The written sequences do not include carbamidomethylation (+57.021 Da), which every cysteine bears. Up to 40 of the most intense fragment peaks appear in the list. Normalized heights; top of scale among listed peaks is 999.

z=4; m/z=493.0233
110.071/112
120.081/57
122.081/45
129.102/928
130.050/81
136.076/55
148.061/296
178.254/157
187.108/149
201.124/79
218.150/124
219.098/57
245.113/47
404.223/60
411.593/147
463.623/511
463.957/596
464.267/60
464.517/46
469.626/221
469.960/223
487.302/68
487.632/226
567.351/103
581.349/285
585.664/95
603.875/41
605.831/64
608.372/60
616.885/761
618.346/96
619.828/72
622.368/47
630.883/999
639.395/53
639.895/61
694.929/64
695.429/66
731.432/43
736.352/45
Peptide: DVKRTVDLSSHLAKVTAE
Reliability: very likely
Modifications: none
Chemical formula: C84H145N25O29
Calculated mass: 1968.0640 Da
Matched intensity: 15%
Cleavages seen: 6 of 17
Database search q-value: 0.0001
Measured neutral mass: 1968.064 Da
Peak labels: y1 = 148.061 | a2 = 187.108 | imm. H = 110.071 | y6 = 618.346 | y16^3+ = 585.664 | y1-H2O = 130.050 | b11^2+ = 619.828 | b8^2+ = 464.267 | y2 = 219.098 | y7 = 731.432

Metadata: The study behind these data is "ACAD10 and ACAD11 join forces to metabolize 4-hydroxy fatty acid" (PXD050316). Sample organism: Homo sapiens. HA/SBP-tagged ACAD10 affinity-purified from HepG2 lysate with anti-HA or streptavidin beads; S-Trap digestion with trypsin/LysC; nano-LC reversed-phase C18 gradient; Orbitrap Fusion Lumos DDA with HCD, Orbitrap MS1/MS2; Proteome Discoverer Sequest search. The sample: material: cell lysate affinity pull-down; extract: anti-HA pull-down. Peptides were fragmented with HCD and the spectra were recorded on Orbitrap Fusion Lumos.